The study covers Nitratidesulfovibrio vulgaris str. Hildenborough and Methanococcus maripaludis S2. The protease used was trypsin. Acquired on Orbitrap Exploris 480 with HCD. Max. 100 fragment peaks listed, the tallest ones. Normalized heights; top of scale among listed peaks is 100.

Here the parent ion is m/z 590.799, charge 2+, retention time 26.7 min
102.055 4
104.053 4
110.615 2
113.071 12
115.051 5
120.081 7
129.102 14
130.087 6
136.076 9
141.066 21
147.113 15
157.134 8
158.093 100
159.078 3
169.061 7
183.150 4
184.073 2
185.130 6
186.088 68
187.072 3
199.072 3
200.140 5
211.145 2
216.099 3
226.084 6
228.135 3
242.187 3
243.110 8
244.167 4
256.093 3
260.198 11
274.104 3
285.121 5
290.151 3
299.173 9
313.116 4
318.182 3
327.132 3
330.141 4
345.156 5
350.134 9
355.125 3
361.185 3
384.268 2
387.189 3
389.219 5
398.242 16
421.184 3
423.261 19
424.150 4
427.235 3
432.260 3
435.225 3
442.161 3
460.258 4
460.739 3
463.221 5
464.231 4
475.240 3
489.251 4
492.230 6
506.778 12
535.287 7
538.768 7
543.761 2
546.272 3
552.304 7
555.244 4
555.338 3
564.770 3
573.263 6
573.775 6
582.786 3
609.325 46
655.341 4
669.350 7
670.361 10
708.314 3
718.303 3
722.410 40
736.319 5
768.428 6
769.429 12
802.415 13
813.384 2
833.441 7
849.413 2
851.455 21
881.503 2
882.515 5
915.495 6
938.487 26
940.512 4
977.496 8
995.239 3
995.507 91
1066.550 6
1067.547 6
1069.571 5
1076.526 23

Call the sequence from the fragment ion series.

Since the precursor at m/z 590.799 has charge 2+, its neutral mass is 1179.583 Da.

Series: y; read from: C-terminus; start: water plus a proton (19.018):
y1 147.113: +128.095 = K
y2 260.198: +113.085 = L/I
y3 423.261: +163.063 = Y
y4 552.304: +129.043 = E
y5 609.325: +57.021 = G
y6 722.410: +113.085 = L/I
y7 851.455: +129.045 = E
y8 938.487: +87.032 = S
y9 995.507: +57.020 = G
y10 1066.550: +71.043 = A
Mass difference, last y ion to MH+: 114.04 = N

Reading the b ions from the N-terminus, with a proton (1.007) as the start:
b2 186.088: +185.081 = a gap that could be A + N, or G + Q
b3 243.110: +57.022 = G
b4 330.141: +87.031 = S

For the matched peptide, NAGSELGEYLK, the calculated mass is 1179.577 Da. Note that the steps do not separate L from I.

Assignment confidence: confident
Identified fragments: 158.093 a2, 995.507 y9, 186.088 b2, 609.325 y5, 722.410 y6, 938.487 y8, 851.455 y7, 423.261 y3, 147.113 y1, 129.102 y1-18, 260.198 y2, 136.076 imm(Y), 350.134 int GEY, 977.496 y9-18, 243.110 b3, 833.441 y7-18, 169.061 b2-17, 552.304 y4, 1067.547 y10 iso1, 1066.550 y10, 130.087 y1-17, 226.084 b3-17, 463.221 int LGEY, 313.116 b4-17, 102.055 imm(E), 330.141 b4, 555.244 b6-17, 489.251 y9-18^2, 216.099 int AGS, 187.072 int GE, 256.093 int GSE-18, 274.104 int GSE, 442.161 b5-17, 460.739 y8-18^2, 387.189 int GSEL, 242.187 y2-18, 159.078 int GE-28